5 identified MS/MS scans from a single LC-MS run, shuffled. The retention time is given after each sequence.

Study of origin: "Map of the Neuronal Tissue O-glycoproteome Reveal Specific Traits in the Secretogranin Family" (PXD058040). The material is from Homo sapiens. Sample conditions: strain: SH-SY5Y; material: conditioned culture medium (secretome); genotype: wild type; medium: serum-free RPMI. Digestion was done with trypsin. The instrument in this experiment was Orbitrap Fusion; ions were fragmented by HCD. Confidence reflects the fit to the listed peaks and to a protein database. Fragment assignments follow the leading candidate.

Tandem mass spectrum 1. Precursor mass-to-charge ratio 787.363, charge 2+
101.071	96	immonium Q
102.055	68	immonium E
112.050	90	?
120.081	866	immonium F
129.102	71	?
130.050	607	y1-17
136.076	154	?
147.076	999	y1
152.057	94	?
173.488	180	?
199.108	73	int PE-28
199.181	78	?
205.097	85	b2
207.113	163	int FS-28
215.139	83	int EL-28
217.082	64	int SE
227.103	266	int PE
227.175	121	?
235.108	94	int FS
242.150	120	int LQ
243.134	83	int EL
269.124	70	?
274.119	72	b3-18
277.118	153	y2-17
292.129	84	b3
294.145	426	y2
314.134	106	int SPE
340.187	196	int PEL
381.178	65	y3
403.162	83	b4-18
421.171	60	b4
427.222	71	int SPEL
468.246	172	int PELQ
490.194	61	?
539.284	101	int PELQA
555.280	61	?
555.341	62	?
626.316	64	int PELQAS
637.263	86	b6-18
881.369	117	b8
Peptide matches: {"FGSEFSPELQASFQ": "99%"}
tR = 42.7 min

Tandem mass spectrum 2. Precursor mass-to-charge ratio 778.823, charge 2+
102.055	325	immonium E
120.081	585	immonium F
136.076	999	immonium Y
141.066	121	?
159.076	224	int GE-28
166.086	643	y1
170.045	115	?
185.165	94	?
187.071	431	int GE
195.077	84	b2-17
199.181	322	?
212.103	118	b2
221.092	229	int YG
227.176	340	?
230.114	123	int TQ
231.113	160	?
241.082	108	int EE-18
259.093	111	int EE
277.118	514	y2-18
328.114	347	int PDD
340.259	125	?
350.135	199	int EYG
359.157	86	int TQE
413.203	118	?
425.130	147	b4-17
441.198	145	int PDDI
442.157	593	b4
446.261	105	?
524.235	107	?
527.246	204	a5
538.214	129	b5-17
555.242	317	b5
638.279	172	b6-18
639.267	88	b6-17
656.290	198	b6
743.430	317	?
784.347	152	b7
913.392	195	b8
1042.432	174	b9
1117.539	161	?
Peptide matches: {"NPDDITQEEYGEF": "99%"}
tR = 35.4 min

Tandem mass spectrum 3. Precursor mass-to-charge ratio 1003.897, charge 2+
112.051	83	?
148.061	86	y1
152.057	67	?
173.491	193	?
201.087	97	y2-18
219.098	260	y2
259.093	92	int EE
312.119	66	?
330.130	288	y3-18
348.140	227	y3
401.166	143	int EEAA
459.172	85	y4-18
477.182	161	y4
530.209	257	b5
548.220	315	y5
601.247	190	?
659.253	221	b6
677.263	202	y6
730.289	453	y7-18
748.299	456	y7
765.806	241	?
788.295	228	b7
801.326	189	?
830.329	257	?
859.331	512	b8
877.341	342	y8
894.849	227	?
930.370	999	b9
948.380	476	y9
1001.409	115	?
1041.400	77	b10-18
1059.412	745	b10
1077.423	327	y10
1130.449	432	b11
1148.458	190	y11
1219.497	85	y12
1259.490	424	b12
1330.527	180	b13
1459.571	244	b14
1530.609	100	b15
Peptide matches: {"VGEEDEEAAEAEAEAEEAE": "99%"}
tR = 30.2 min

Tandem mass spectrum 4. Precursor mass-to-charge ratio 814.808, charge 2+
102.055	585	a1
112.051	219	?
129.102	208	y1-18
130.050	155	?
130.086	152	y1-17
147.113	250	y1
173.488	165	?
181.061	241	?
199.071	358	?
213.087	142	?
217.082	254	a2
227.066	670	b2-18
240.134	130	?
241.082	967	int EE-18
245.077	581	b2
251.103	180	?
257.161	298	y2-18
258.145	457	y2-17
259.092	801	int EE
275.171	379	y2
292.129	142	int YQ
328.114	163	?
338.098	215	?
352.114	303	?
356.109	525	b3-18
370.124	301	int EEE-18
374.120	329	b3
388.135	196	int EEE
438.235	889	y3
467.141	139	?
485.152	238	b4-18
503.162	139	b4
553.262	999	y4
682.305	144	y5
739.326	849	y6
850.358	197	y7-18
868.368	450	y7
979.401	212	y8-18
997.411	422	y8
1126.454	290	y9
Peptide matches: {"EDEEEEEGEN(+0.98)YQK": "99%"}
tR = 12.4 min

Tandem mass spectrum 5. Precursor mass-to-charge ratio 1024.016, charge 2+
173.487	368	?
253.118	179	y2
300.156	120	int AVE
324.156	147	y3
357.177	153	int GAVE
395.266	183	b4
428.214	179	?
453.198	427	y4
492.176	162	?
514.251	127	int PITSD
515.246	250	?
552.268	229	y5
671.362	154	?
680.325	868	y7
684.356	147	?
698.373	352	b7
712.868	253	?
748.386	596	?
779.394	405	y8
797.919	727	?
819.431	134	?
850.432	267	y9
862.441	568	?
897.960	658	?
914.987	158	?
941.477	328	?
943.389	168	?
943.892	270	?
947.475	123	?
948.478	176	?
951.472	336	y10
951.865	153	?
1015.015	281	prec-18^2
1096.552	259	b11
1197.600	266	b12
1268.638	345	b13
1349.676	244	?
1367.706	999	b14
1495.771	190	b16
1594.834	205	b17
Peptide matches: {"LAPITSDPTEATAVGAVEASF": "99%"}
tR = 48.1 min